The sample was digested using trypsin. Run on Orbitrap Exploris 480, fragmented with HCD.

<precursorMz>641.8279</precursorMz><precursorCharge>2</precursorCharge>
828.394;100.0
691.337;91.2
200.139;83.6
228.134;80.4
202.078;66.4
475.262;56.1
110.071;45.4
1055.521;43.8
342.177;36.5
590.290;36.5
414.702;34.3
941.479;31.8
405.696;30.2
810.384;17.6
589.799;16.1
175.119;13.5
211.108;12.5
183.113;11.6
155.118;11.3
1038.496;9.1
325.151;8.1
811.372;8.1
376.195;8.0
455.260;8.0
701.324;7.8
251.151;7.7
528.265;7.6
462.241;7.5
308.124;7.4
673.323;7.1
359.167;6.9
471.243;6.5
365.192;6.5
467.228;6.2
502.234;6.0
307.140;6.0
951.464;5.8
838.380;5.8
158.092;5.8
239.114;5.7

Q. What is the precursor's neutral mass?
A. 1281.641 Da, which is the difference m/z − 1.00728 multiplied by 2.

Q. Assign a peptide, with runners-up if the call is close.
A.
* NLNLHTDVNSR | 0.99

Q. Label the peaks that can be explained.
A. 110.071 [Imm-H], 158.092 [y1-NH3], 175.119 [y1], 200.139 [a2], 211.108 [b2-NH3], 228.134 [b2], 239.114 [int. HT], 251.151 [int. LH], 325.151 [b3-NH3], 342.177 [b3], 359.167 [y3-NH3], 365.192 [int. NLH], 376.195 [y3], 405.696 [y7-H2O++], 414.702 [y7++], 455.260 [b4], 462.241 [y8-H2O++], 471.243 [y8++], 475.262 [y4], 528.265 [y9++], 590.290 [y5], 673.323 [y6-H2O], 691.337 [y6], 810.384 [y7-H2O], 811.372 [y7-NH3], 828.394 [y7], 941.479 [y8], 1038.496 [y9-NH3], 1055.521 [y9]

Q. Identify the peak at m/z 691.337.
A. At m/z 691.337 the ion is y6, which denotes the last 6 residues (TDVNSR), charge 1+.

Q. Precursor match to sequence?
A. Using the theoretical m/z of 641.8286, one obtains an error of -1.0 ppm.

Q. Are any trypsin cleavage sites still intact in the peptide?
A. No.

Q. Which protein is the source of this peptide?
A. 2-isopropylmalate synthase (EU348_10975, A0A411DMU7, Chryseobacterium indologenes), residues 254 to 264.